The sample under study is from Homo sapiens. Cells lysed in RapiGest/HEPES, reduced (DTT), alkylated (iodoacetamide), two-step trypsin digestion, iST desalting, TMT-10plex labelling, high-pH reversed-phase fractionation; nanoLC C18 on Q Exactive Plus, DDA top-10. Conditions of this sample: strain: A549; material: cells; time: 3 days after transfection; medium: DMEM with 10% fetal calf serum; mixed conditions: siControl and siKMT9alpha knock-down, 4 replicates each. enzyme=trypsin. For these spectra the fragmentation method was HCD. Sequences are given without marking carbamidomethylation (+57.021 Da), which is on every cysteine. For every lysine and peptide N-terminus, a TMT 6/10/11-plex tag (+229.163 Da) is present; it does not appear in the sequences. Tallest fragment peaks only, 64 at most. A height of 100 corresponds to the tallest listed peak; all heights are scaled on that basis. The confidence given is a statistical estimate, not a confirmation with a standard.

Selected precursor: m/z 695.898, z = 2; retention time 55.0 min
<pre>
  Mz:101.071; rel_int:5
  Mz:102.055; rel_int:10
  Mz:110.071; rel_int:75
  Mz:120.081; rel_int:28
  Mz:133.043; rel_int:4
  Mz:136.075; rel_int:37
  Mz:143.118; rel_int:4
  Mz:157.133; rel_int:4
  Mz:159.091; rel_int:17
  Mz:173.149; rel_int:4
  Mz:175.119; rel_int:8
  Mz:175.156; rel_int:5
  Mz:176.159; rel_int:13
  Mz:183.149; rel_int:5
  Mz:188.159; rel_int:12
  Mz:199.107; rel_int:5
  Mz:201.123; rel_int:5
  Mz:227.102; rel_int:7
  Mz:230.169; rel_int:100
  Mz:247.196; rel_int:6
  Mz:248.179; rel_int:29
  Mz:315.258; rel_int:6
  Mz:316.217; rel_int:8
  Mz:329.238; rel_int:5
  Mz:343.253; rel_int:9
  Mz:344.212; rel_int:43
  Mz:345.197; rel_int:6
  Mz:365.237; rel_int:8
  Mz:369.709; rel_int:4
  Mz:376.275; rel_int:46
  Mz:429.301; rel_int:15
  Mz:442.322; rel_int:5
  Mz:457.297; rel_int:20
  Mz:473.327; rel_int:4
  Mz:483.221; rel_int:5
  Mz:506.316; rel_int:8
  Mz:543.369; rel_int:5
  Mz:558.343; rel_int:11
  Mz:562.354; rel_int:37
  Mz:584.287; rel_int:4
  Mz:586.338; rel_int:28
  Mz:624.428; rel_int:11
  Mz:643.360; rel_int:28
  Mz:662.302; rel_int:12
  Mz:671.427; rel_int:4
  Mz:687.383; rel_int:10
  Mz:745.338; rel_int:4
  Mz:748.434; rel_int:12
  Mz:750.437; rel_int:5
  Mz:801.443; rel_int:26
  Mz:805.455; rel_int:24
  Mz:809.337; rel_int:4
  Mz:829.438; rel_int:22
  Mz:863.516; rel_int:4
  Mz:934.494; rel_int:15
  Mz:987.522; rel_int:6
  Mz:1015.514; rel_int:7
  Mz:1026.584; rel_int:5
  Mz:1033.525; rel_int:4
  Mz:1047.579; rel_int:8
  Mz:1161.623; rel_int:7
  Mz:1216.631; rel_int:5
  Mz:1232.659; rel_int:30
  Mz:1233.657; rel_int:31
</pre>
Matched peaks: y1 +K 376.275 | y2 +W 562.354 | y3 +W 748.434 | y4 +G 805.455 | y5 +E 934.494 | y6 +L 1047.579 | b1 +N 344.212 | b2 +L 457.297 | b3 +E 586.338 | b4 +G 643.360 | b5 +W 829.438 | b6 +W 1015.514 | a1 316.217 | a2 429.301 | a3 558.343 | a5 801.443 | a6 987.522 | p-NH3 2+ 687.383 | Imm-E 102.055 | Imm-W 159.091 | cleaved tag 230.169
Rank 1: NLEGWWK (confident, 99%)
Formula: C61[13C]8H101N13[15N]2O15 | Theoretical neutral mass: 1389.7811 Da | Matched intensity: 52% | Source protein: SH3 and PX domain-containing protein 2B (SH3PXD2B, A1X283) | Position in protein: 254-260 | Protein's organism: Homo sapiens | Order taken from the database: none